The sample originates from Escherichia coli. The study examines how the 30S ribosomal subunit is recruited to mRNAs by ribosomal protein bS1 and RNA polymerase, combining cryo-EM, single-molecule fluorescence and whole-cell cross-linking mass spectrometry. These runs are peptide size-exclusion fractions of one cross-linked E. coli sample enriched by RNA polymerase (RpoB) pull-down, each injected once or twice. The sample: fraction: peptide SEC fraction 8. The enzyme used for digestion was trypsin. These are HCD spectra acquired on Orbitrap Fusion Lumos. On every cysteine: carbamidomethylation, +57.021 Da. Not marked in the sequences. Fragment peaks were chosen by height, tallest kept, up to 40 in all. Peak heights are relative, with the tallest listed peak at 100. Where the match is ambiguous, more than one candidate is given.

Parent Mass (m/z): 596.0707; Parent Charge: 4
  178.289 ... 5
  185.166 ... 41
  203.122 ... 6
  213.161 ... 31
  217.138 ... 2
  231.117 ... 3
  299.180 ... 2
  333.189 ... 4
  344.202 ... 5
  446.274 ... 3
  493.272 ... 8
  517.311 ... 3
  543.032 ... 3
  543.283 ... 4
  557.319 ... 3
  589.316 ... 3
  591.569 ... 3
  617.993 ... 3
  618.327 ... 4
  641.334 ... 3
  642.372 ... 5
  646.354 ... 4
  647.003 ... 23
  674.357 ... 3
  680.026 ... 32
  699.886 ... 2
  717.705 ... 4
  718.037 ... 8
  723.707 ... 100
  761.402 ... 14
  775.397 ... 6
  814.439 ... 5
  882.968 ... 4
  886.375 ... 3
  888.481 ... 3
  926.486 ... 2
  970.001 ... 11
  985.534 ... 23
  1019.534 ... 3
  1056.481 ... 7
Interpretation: VLMVSSHTQDGLKPLEEALTGR
Estimated confidence: almost certain
Molecular formula: C102H173N29O34S | Calculated mass: 2380.2420 Da | Precursor error: +4.9 ppm | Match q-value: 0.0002 | Protein's organism: Escherichia coli | Precursor neutral mass: 2380.254 Da | Residues the ladder does not order: T8-Q9, G11-L12, T20-R22
Peak labels: a2 at 185.166; internal-MV-CO at 203.122; b2 at 213.161; internal-MV at 231.117; y3 at 333.189; b3 at 344.202; y4 at 446.274; y9^2+ at 493.272; y5 at 517.311; y20^4+ at 543.032; y20^4+ 13C at 543.283; y10^2+ at 557.319; parent-H2O^4+ at 591.569; y17^3+ at 617.993; y17^3+ 13C at 618.327; y12^2+ at 642.372; y6 at 646.354; y18^3+ at 647.003; y19^3+ at 680.026; y13^2+ at 699.886; y20^3+ at 723.707; y21^3+ at 761.402; y7 at 775.397; y15^2+ at 814.439; y16^2+ at 882.968; y8 at 888.481; y17^2+ at 926.486; y18^2+ at 970.001; y9 at 985.534; y19^2+ at 1019.534